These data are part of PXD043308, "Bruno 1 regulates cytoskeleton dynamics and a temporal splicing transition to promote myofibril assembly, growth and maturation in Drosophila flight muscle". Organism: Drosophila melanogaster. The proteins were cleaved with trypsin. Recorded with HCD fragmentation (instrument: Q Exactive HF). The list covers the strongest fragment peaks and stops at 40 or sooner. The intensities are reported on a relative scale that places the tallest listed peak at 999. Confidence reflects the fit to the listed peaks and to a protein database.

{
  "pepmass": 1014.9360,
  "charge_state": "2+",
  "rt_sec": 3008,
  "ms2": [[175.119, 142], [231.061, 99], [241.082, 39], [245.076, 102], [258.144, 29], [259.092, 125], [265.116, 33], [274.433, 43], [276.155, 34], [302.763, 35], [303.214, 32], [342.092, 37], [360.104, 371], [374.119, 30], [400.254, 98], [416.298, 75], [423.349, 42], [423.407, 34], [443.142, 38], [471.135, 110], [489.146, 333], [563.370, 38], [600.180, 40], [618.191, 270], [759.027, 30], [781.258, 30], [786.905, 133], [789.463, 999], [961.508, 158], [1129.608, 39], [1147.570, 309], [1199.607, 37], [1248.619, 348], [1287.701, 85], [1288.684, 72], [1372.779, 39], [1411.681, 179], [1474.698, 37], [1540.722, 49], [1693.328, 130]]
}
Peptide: [Acetyl]-SDDEEYTGEGDPEFIKR
Probability: 99%
Modified residues: acetylation on the N-terminus | Elemental formula: C86H125N21O36 | Cleavages seen: 12 of 16 | Measured neutral mass: 2027.857 Da | Order not shown by the fragments: S1-D2, G8-E9, G10-D11, P12-E13
Annotation: 789.46: y6; 360.10: b3; 1248.62: y11; 489.15: b4; 1147.57: y10; 618.19: b5; 1411.68: y12; 961.51: y8; 175.12: y1; 259.09: int. EE; 471.14: b4-H2O; 245.08: b2; 231.06: int. DD; 416.30: y3; 1540.72: y13; 600.18: b5-H2O; 241.08: int. EE-H2O; 563.37: y4; 342.09: b3-H2O; 265.12: int. YT; 303.21: y2; 374.12: int. DEE; 781.26: b6